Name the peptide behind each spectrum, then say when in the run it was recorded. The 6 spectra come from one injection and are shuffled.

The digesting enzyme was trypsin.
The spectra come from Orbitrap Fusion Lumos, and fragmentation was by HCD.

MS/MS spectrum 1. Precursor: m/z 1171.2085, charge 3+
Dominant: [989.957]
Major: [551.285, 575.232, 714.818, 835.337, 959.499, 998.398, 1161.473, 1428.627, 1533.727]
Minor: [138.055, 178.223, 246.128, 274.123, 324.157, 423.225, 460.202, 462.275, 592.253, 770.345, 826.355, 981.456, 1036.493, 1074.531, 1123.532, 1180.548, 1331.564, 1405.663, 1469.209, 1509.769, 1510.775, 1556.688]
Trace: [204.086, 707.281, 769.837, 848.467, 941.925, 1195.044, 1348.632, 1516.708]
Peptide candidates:
1. C(cam)LWDPPGPLSGPAGQPPEVQPGLYYGADEQC(cam)R [0.99]
Fragment ions: 246.128 [a2]; 274.123 [b2]; 324.157 [internal PPE]; 423.225 [internal PPEV]; 460.202 [b3]; 462.275 [internal PPGPL]; 551.285 [internal PPEVQ]; 575.232 [b4]; 592.253 [y4]; 707.281 [y5]; 714.818 [y12++]; 769.837 [y13-H2O++]; 770.345 [y13-NH3++]; 826.355 [b7]; 835.337 [y7]; 981.456 [y17-NH3++]; 989.957 [y17++]; 998.398 [y8]; 1036.493 [b9]; 1123.532 [b10]; 1161.473 [y9]; 1180.548 [b11]; 1195.044 [y22++]; 1331.564 [y11]; 1348.632 [b13]; 1405.663 [b14]; 1428.627 [y12]; 1469.209 [y28++]; 1516.708 [b15-NH3]; 1533.727 [b15]; 1556.688 [y13]
tR = 84.4 min

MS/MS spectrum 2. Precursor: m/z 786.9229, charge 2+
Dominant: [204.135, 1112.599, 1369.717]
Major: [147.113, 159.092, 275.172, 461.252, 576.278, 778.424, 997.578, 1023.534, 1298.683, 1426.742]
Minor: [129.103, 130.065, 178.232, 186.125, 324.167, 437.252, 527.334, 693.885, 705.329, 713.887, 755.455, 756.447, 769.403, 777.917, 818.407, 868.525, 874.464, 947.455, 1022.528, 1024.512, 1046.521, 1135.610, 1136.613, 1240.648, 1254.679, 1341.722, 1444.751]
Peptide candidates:
1. GSILRVELEDWAGK [0.99]
Fragment ions: 129.103 [y1-H2O]; 147.113 [y1]; 159.092 [W immonium]; 186.125 [y2-H2O]; 204.135 [y2]; 275.172 [y3]; 461.252 [y4]; 527.334 [b5]; 576.278 [y5]; 705.329 [y6]; 755.455 [b7]; 777.917 [prec-H2O++]; 778.424 [prec-NH3++]; 818.407 [y7]; 868.525 [b8]; 947.455 [y8]; 997.578 [b9]; 1046.521 [y9]; 1112.599 [b10]; 1298.683 [b11]; 1341.722 [a12]; 1369.717 [b12]; 1426.742 [b13]
tR = 76.2 min

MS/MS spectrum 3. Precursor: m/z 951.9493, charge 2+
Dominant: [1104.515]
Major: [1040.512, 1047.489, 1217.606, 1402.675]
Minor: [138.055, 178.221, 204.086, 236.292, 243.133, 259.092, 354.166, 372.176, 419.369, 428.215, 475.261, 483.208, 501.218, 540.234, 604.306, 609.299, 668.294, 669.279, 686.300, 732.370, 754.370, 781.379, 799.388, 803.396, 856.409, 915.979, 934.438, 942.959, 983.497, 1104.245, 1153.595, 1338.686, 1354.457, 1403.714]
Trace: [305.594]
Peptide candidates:
1. EELEGQLGPM(ox)AQETQAR [0.99]
Fragment ions: 243.133 [internal EL]; 259.092 [b2]; 354.166 [b3-H2O]; 372.176 [b3]; 428.215 [internal LEGQ]; 475.261 [y4]; 483.208 [b4-H2O]; 501.218 [b4]; 540.234 [b5-H2O]; 604.306 [y5]; 609.299 [y11++]; 668.294 [b6-H2O]; 669.279 [b6-NH3]; 686.300 [b6]; 732.370 [y6]; 781.379 [b7-H2O]; 799.388 [b7]; 803.396 [y7]; 856.409 [b8]; 983.497 [y9-CH4SO]; 1040.512 [y10-CH4SO]; 1047.489 [y9]; 1104.515 [y10]; 1153.595 [y11-CH4SO]; 1217.606 [y11]; 1402.675 [y13]
tR = 43.0 min

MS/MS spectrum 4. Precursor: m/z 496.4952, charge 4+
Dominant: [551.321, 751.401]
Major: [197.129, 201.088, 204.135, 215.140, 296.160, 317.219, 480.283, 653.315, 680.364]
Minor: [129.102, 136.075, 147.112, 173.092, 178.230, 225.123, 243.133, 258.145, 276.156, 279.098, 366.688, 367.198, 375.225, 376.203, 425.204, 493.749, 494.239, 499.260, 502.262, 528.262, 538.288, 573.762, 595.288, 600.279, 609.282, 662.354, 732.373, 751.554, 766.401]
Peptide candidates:
1. LRGGDKETEC(cam)AIDYVEK [0.99]
Fragment ions: 129.102 [y1-H2O]; 136.075 [Y immonium]; 147.112 [y1]; 258.145 [y2-H2O]; 276.156 [y2]; 375.225 [y3]; 493.749 [b9++]; 499.260 [b5]; 538.288 [y4]; 573.762 [b10++]; 600.279 [b11-H2O++]; 609.282 [b11++]; 653.315 [y5]; 766.401 [y6]
Probably co-isolated: EIAEAYLGK, charge 2, m/z 497.27; its peaks: 204.135 [y2]; 243.133 [b2]; 317.219 [y3]; 480.283 [y4]; 551.321 [y5]; 680.364 [y6]; 751.401 [y7]
tR = 45.4 min

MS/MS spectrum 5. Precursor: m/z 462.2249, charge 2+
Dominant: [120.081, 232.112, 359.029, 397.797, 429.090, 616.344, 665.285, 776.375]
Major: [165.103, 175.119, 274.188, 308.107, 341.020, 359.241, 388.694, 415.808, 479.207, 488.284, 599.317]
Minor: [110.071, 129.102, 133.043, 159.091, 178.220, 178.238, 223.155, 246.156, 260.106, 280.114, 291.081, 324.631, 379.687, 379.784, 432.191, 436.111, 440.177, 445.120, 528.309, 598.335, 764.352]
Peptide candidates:
1. FC(cam)QELAR [0.99]
Fragment ions: 120.081 [F immonium]; 133.043 [C(cam) immonium]; 175.119 [y1]; 246.156 [y2]; 280.114 [a2]; 308.107 [b2]; 359.241 [y3]; 379.687 [y6-H2O++]; 388.694 [y6++]; 488.284 [y4]; 598.335 [y5-H2O]; 599.317 [y5-NH3]; 616.344 [y5]; 776.375 [y6]
tR = 32.5 min

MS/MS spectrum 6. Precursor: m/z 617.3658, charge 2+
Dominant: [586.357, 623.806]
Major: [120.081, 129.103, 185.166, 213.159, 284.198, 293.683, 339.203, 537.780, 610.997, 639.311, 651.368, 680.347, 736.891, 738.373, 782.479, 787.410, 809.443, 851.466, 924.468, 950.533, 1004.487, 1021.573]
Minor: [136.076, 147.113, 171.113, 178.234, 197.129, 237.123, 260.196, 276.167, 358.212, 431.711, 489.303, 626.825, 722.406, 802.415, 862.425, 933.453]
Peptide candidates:
1. LVAVLVYTAER [0.99]
Fragment ions: 136.076 [Y immonium]; 185.166 [a2]; 213.159 [b2]; 284.198 [b3]; 639.311 [y5]; 738.373 [y6]; 851.466 [y7]; 950.533 [y8]; 1021.573 [y9]
tR = 69.1 min